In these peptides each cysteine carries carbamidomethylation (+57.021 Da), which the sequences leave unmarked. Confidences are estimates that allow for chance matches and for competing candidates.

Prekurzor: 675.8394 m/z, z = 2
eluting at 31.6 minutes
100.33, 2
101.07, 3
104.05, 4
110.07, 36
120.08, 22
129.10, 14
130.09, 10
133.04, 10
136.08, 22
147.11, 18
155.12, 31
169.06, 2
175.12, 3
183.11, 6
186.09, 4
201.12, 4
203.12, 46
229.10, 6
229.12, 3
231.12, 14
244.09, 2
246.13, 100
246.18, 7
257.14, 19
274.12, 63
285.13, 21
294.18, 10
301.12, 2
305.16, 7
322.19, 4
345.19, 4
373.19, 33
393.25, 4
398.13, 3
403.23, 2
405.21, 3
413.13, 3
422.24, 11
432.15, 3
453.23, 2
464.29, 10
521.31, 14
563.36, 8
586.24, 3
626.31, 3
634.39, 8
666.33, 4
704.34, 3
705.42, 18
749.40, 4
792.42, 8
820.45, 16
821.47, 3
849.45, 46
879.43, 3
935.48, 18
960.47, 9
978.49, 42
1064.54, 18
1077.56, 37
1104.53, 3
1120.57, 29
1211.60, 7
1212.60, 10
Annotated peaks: y1+ = 147.11, y2+ = 246.18, y3+ = 393.25, y4+ = 464.29, y5+ = 563.36, y8+ = 792.42, y9+ = 849.45, y10+ = 978.49, y11+ = 1077.56, b2+ = 274.12, b3+ = 373.19, y1-H2O+ = 129.10, y1-NH3+ = 130.09, y10-H2O+ = 960.47, a1+ = 133.04, a2+ = 246.13, a3+ = 345.19, internal-VE-CO = 201.12, internal-VE = 229.12, internal-EGG = 244.09, immonium F = 120.08
Peptide call: CLVEGGGDVAFVK [0.99]
Modified residues: only the fixed ones
Calculated monoisotopic mass: 1349.6649 Da
Mass error: -0.5 ppm
Bond coverage: 9 of 12
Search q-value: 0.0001
Taxon: Nezara viridula
Precursor neutral mass: 1349.664 Da
Order taken from the database: C1-L2, G6-D8

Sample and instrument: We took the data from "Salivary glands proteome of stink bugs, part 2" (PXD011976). Sample species: Nezara viridula. Conditions of this sample: material: salivary glands; sex and stage: mature female; extract: soluble protein extract, trypsin digest. Digestion protease: trypsin. Instrument for these spectra: Q Exactive Plus.